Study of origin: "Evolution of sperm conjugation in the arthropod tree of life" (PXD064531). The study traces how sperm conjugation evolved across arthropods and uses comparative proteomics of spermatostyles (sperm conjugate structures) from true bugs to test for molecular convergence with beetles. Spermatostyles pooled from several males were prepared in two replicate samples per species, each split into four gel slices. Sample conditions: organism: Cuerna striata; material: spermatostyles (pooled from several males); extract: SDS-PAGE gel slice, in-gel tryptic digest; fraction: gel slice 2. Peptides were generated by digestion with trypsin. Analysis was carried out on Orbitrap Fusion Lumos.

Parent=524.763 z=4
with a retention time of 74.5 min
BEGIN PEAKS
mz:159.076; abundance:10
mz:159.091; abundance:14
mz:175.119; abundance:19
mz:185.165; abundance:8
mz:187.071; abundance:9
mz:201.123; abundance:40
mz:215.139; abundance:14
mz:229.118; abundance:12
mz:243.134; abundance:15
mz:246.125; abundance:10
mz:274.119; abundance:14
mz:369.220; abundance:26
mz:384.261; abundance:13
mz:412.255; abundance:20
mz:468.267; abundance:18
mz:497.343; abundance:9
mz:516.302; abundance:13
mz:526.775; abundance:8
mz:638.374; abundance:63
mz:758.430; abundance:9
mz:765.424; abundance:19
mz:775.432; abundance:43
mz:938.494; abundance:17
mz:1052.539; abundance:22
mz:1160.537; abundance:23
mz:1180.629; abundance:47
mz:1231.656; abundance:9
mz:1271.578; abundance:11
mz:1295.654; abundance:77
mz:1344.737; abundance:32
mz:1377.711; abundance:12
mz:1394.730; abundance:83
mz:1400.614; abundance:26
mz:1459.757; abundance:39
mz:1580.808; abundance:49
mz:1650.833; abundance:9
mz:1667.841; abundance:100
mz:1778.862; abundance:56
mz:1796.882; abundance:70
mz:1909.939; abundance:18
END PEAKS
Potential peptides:
* ADIESWVDKNYHGLVGHR, 99%
Chemical formula: C93H138N28O28
Monoisotopic mass: 2095.0235 Da
Matched intensity: 74%
Cleavages seen: 13 of 17
Protein: Protein disulfide-isomerase (g.28161, A0A1B6EMG6)
Position in protein: 222-239
Measured neutral mass: 2095.023 Da
Order taken from the database: A1-D2, G13-L14, V15-H17
Peak annotations: a2 (159.076), imm(W) (159.091), y1 (175.119), b2 (187.071), int(DI-CO) (201.123), int(IE-CO) (215.139), int(DI) (229.118), int(IE) (243.134), int(SW-CO) (246.125), int(SW) (274.119), y4 (468.267), y9 2+ (526.775), y6 (638.374), y7 (775.432), y8 (938.494), y9 (1052.539), y10 (1180.629), y11 (1295.654), y12-NH3 (1377.711), y12 (1394.730), y13 (1580.808), y14 (1667.841), y15-H2O (1778.862), y15 (1796.882)